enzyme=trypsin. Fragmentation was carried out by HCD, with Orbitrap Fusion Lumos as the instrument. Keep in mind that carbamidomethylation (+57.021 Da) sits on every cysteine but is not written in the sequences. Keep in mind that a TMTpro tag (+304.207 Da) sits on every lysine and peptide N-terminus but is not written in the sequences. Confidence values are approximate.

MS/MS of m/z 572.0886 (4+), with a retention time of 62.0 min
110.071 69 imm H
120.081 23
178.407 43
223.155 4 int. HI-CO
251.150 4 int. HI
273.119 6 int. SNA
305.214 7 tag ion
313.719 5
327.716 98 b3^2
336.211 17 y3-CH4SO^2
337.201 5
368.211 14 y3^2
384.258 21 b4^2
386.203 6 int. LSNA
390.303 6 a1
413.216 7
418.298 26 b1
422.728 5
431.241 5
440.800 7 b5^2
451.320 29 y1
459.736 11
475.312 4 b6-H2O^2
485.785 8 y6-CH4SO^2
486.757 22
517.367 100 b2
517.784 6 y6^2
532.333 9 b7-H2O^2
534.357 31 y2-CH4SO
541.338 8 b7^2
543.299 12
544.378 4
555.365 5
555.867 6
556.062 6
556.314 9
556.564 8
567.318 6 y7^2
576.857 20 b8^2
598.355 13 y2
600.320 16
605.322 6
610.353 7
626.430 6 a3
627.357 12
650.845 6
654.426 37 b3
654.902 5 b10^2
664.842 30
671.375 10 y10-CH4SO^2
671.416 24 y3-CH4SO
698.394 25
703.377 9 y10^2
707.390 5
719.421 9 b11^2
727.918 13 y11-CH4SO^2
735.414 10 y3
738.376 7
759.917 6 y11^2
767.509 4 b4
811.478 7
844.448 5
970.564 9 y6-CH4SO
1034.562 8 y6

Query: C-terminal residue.
K, lysine.

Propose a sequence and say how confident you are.
IVHILSNAVGEIHM(ox)K
How sure: very high, 99%

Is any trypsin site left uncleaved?
Missed cleavages: none.